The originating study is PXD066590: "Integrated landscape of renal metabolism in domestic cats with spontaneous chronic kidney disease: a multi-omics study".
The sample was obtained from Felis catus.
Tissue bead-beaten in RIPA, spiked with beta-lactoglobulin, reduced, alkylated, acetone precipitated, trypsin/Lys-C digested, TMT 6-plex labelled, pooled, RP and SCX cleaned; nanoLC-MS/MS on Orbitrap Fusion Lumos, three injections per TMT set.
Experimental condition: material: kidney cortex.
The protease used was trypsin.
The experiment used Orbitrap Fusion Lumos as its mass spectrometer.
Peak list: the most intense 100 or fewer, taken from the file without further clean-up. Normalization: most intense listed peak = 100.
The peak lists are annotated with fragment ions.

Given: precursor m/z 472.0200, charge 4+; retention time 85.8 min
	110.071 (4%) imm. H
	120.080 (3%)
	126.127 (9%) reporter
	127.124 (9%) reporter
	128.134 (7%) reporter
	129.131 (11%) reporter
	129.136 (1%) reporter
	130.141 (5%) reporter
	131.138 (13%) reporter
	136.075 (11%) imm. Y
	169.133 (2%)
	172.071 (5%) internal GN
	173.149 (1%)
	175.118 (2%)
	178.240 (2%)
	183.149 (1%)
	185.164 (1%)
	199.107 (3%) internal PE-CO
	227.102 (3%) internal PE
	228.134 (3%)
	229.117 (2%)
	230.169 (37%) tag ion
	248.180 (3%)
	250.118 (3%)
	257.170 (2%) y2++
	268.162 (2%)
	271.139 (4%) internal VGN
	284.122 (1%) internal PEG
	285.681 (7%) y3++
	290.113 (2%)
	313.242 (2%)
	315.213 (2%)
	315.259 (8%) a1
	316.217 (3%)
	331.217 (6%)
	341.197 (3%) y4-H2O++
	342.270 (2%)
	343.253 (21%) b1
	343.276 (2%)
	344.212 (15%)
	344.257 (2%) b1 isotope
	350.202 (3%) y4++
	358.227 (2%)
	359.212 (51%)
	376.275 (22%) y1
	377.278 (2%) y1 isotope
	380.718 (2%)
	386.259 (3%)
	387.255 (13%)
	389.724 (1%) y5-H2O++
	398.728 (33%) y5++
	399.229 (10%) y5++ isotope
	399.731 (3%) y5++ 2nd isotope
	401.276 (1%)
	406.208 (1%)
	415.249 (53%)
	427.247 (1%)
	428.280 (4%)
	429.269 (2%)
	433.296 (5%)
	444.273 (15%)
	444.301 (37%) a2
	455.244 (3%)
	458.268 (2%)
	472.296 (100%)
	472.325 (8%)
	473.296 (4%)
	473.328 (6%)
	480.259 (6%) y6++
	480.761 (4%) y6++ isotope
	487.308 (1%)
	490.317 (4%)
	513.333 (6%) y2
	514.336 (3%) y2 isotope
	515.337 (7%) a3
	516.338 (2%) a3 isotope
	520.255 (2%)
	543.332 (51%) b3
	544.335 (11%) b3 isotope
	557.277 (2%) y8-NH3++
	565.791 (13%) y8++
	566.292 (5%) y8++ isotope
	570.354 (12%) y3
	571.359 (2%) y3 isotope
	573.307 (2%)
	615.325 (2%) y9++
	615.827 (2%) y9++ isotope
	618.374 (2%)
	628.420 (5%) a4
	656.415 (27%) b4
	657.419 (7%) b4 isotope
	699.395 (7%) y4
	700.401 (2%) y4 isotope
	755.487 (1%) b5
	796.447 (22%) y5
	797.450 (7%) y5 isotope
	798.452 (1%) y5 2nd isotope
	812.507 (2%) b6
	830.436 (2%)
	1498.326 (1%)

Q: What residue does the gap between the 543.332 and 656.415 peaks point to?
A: Peak-to-peak difference 113.083; matches leucine or isoleucine (L/I), residue mass 113.084.

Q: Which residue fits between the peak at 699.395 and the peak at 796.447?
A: They sit 97.052 apart, and that matches proline (P) (residue mass 97.053).

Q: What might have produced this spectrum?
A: (tmt)-IEAIVGNYPEGHK(tmt) (confidence 99%)

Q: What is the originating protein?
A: NADH dehydrogenase [ubiquinone] flavoprotein 2, mitochondrial (NDUFV2, A0ABI7W9K3), residues 63 to 75.

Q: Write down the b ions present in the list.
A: b1, b3, b4, b5 and b6.

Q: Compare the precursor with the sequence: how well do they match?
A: The calculated m/z is 472.0200, so the error is -0.1 ppm.

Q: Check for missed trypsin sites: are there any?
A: No missed sites.